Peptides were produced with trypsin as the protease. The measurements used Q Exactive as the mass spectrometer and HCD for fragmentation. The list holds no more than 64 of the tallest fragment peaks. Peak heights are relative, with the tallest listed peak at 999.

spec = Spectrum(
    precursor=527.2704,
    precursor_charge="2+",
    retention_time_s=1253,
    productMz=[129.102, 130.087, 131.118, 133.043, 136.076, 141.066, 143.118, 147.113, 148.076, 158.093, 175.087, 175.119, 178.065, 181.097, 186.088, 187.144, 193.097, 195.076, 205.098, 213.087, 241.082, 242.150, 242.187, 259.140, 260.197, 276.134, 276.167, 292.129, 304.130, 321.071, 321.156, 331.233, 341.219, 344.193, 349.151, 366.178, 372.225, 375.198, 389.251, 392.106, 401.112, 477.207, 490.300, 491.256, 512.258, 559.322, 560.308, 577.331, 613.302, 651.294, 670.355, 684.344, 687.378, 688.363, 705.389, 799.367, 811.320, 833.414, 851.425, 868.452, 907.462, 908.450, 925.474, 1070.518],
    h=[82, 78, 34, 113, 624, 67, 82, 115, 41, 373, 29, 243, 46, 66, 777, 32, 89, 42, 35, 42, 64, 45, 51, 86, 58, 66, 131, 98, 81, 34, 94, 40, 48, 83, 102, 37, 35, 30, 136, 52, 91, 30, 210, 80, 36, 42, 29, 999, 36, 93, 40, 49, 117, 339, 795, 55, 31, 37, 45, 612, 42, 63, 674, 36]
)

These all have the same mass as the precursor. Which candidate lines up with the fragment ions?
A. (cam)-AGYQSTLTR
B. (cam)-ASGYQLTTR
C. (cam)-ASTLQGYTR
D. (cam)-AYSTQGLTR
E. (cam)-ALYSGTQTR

(cam)-AGYQSTLTR, option A.

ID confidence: 90%
Interpreted peaks:
- y5, 577.331
- y6, 705.389
- b2, 186.088
- y8, 925.474
- Imm-Y, 136.076
- y7, 868.452
- a2, 158.093
- y6-NH3, 688.363
- y1, 175.119
- y4, 490.300
- y3, 389.251
- y2, 276.167
- y6-H2O, 687.378
- b3, 349.151
- internal-YQ, 292.129
- a3, 321.156
- y2-NH3, 259.140
- y6-H2O(2+), 344.193
- y8-NH3, 908.450
- y7-NH3, 851.425
- y8-H2O, 907.462
- y5-H2O, 559.322
- y3-NH3, 372.225
- b4, 477.207
- y5-NH3, 560.308